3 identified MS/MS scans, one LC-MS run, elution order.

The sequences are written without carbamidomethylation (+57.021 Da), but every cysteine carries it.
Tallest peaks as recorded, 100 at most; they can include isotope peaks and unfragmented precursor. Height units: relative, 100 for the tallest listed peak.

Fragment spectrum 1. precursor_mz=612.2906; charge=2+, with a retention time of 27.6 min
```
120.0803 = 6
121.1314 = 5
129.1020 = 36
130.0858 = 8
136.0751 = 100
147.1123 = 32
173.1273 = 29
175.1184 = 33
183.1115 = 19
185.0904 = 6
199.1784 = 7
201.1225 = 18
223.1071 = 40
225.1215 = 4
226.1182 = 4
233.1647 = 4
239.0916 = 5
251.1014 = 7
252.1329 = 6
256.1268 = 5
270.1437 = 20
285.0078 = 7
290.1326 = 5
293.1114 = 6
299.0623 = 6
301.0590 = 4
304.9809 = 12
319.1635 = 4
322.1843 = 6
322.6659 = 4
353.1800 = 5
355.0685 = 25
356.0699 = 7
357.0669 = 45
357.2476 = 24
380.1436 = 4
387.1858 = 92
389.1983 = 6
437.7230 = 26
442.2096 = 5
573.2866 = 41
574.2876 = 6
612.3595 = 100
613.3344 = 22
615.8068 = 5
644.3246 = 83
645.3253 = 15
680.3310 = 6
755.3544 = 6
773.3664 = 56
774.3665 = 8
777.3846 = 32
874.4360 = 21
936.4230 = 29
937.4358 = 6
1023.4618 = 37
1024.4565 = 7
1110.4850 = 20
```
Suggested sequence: LSSYEAGGHFR (firm)
Modified residues: none
Peaks accounted for: 120.0803 -> Imm-F | 136.0751 -> Imm-Y | 173.1273 -> a2+ | 175.1184 -> y1+ | 183.1115 -> b2-H2O+ | 201.1225 -> b2+ | 223.1071 -> int(SY-CO) | 251.1014 -> int(SY) | 270.1437 -> b3-H2O+ | 293.1114 -> int(YE) | 322.1843 -> y2+ | 322.6659 -> y6++ | 380.1436 -> int(SYE) | 387.1858 -> y7++ | 573.2866 -> y5+ | 574.2876 -> y5+ 13C | 644.3246 -> y6+ | 645.3253 -> y6+ 13C | 755.3544 -> y7-H2O+ | 773.3664 -> y7+ | 774.3665 -> y7+ 13C | 936.4230 -> y8+ | 1023.4618 -> y9+ | 1024.4565 -> y9+ 13C | 1110.4850 -> y10+

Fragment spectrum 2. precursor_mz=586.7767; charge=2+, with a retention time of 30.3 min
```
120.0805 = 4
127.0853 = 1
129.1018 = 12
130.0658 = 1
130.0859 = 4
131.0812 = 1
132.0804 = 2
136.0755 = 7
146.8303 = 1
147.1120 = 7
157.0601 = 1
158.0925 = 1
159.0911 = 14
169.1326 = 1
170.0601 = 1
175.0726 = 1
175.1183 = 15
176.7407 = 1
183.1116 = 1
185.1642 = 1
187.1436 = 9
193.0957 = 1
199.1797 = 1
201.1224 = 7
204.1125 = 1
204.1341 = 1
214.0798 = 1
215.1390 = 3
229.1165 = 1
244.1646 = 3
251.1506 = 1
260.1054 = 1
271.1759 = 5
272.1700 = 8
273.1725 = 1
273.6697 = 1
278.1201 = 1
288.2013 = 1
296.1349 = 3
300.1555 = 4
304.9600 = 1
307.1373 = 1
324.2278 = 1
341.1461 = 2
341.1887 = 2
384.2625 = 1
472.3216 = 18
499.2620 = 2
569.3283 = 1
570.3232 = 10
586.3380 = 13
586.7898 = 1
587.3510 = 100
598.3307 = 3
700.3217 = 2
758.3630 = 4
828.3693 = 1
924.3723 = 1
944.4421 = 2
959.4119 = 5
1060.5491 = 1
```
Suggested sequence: EVWCVGTHGK (firm)
Modified residues: only the fixed ones
Peaks accounted for: 129.1018 -> y1-H2O+ | 130.0859 -> y1-NH3+ | 147.1120 -> y1+ | 159.0911 -> Imm-W | 201.1224 -> a2+ | 204.1341 -> y2+ | 229.1165 -> b2+ | 296.1349 -> int(GTH) | 341.1887 -> y3+ | 499.2620 -> y5+ | 598.3307 -> y6+ | 758.3630 -> y7+ | 944.4421 -> y8+

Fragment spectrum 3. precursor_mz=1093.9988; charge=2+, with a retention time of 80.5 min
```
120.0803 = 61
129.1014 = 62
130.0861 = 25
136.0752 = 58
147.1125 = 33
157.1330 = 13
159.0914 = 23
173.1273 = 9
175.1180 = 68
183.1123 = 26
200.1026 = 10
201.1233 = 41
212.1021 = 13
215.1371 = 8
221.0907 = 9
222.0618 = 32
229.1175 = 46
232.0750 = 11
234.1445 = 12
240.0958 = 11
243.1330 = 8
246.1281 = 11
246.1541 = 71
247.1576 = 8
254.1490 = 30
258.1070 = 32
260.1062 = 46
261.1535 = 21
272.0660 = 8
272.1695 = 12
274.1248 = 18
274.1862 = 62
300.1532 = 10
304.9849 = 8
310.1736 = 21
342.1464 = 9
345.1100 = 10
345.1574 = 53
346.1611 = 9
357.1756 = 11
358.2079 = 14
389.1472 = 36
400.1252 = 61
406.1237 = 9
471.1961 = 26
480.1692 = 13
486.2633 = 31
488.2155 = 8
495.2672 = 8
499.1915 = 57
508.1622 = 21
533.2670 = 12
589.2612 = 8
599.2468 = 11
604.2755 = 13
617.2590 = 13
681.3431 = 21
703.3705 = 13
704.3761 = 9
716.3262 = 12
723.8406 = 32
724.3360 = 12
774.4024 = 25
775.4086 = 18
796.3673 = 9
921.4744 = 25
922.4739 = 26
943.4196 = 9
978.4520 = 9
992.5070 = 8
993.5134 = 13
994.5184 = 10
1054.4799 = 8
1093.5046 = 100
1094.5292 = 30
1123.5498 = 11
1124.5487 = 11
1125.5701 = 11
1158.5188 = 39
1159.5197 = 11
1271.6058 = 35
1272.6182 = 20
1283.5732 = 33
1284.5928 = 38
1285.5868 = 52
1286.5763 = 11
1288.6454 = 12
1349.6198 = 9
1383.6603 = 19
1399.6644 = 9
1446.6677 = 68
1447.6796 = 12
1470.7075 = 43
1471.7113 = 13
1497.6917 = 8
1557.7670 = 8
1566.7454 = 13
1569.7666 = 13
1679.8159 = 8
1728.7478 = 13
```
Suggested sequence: DGDGYIDYYEFVAALHPNK (good)
Modified residues: none
Peaks accounted for: 120.0803 -> Imm-F | 129.1014 -> y1-H2O+ | 130.0861 -> y1-NH3+ | 136.0752 -> Imm-Y | 147.1125 -> y1+ | 261.1535 -> y2+ | 345.1100 -> b4+ | 358.2079 -> y3+ | 480.1692 -> a5+ | 495.2672 -> y4+ | 508.1622 -> b5+ | 1288.6454 -> y11+ | 1566.7454 -> y13+ | 1679.8159 -> y14+

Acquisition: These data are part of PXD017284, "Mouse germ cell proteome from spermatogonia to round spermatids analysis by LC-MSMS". Species: Mus musculus. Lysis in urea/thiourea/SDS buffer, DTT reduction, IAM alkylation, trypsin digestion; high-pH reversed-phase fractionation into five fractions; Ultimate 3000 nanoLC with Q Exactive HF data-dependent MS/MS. Recorded for this sample: material: male germ cells; fraction: fraction 2. Proteolytic enzyme: trypsin. MS instrument: Q Exactive HF | fragmentation: HCD.